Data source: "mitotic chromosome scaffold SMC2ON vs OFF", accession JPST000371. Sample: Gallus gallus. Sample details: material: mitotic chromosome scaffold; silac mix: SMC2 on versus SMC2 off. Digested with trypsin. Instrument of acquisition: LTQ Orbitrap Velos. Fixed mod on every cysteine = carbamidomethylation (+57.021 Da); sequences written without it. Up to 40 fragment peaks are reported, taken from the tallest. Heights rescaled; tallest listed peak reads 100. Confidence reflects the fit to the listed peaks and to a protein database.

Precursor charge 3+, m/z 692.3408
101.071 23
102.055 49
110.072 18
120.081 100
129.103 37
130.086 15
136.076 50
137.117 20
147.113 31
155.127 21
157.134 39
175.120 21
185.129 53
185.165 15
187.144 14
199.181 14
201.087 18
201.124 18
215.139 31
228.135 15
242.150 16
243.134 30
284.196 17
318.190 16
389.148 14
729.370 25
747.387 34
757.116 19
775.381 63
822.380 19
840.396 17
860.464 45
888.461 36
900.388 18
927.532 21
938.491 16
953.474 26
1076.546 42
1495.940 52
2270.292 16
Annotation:
| m/z | ion |
|---|---|
| 147.113 | y1 +K |
| 747.387 | y6 |
| 860.464 | y7 +L |
| 1076.546 | y9 +SE |
| 242.150 | b3 +AAV |
| 900.388 | b9 |
| 129.103 | y1-H2O |
| 130.086 | y1-NH3 |
| 729.370 | y6-H2O |
| 101.071 | imm. Q |
| 102.055 | imm. E |
Proposed sequence: AAVEEAEAEVSELETQLEK (fairly high)
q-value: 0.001 | Residues whose order the peaks leave open: A1-V3, E4-E9, S11-E12, E14-E18